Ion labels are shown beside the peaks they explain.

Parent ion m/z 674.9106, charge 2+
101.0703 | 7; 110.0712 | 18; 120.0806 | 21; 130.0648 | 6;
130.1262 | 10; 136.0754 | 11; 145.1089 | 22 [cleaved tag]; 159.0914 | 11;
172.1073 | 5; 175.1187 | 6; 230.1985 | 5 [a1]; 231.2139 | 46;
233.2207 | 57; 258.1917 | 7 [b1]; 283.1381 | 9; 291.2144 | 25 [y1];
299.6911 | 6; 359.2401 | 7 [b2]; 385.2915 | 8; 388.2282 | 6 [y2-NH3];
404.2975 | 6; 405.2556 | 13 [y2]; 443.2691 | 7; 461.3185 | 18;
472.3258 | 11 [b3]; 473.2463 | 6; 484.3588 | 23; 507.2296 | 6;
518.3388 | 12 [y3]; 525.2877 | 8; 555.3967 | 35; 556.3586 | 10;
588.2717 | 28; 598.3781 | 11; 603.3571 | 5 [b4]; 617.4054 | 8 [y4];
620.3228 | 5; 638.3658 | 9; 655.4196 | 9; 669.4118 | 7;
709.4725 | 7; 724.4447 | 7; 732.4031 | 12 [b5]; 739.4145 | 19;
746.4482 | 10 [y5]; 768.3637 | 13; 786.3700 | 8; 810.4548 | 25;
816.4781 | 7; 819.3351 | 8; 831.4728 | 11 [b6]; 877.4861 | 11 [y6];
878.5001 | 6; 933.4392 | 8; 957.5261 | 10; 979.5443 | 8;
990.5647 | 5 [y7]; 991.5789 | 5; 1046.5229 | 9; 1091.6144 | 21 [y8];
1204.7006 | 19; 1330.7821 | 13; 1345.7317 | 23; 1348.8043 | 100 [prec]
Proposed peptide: (+144.10)-LTLMEVINK(+144.10) (99%)
Elemental formula: C55[13C]6H109N13[15N]2O16S
Monoisotopic mass: 1347.8039 Da
Precursor mass error: +2.0 ppm
Backbone bonds with an ion: 8 of 8
Measured neutral mass: 1347.807 Da
Residues the ladder does not order: none
Probable second peptide in the scan: (+144.10)-EGAADPTFLYFAHGLK(+144.10), 3+, precursor 675.69. Ions: 404.2975 is y2, 461.3185 is y3, 473.2463 is b4, 588.2717 is b5, 598.3781 is y4, 669.4118 is y5, 786.3700 is b7, 816.4781 is y6, 933.4392 is b8, 979.5443 is y7, 1046.5229 is b9

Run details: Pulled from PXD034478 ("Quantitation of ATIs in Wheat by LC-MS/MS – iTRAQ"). The study covers Triticum aestivum and Triticum turgidum subsp. durum. Amylase/trypsin inhibitors (ATIs) were silenced in common wheat (Bobwhite, by RNAi) and durum wheat (Svevo, by CRISPR-Cas9 editing), and controls and silenced lines were compared by several LC-MS/MS quantitation approaches. In this iTRAQ dataset each durum or common wheat repetition combined the control cultivar (two channels) and one silenced line (two channels) in a 4-plex, fractionated into 12 high-pH fractions. Sample details: material: wholemeal flour (grain); extract: total extractable protein (50% 1-propanol, Tris-HCl, DTT), tryptic peptides; itraq mix: control cultivar (114, 116) and ATI-silenced line (115, 117). Digestion enzyme: trypsin. Instrument of acquisition: Q Exactive HF.